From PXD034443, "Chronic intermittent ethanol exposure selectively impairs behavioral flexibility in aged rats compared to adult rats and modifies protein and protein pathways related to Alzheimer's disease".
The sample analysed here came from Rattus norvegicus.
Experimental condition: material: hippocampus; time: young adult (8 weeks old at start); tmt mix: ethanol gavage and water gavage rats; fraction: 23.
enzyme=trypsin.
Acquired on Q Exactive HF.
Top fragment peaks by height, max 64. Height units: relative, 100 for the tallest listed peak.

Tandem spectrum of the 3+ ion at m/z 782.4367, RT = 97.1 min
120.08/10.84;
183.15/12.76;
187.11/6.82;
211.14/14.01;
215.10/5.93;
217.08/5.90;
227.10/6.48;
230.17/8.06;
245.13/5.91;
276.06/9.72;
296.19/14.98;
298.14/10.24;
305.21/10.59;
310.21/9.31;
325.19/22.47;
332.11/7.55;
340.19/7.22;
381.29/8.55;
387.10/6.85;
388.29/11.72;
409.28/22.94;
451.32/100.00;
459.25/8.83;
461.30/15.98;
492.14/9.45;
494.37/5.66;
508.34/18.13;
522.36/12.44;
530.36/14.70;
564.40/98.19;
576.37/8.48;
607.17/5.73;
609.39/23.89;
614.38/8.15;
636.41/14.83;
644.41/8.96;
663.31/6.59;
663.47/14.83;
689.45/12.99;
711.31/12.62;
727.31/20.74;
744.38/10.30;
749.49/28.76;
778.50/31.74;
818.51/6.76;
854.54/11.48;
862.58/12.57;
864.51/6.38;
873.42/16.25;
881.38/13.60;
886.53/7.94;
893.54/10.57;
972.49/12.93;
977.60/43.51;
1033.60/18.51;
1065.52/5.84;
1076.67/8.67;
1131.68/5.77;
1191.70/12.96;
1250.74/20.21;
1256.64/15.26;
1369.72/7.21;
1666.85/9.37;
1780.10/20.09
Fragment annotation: {"y1 +K(+304.21)": 451.32, "y2 +I": 564.40, "y3 +V": 663.47, "y4 +D": 778.50, "b2 +LP": 211.14, "b3 +V": 310.21, "b4 +V": 409.28, "b5 +I": 522.36, "b7 +GG": 636.41, "b8 +L": 749.49, "b9 +L": 862.58, "b10 +D": 977.60, "b11 +V": 1076.67, "b12 +D": 1191.70, "a2": 183.15, "a4": 381.29, "a5": 494.37, "internal-DV-CO": 187.11, "internal-DV": 215.10, "internal-SE": 217.08, "internal-DC(+57.02)": 276.06, "internal-PVV": 296.19, "internal-SED": 332.11, "internal-DC(+57.02)SE": 492.14, "cleaved tag": 305.21}
Best hit: LPVVIGGLLDVDC(+57.02)SEDVIK(+304.21)
Assignment confidence: firm, 98%
Modified residues: carbamidomethylation on C13 and a TMTpro tag on K19 | Elemental formula: C98[13C]7H178N22[15N]2O33S | Calculated mass: 2344.2884 Da | Error: -0.1 ppm | Cleavages seen: 14 of 18 | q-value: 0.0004 | Source protein: Clathrin heavy chain 1 (Cltc, P11442) | Neutral mass: 2344.288 Da | Order not shown by the fragments: L1-P2, C13-E15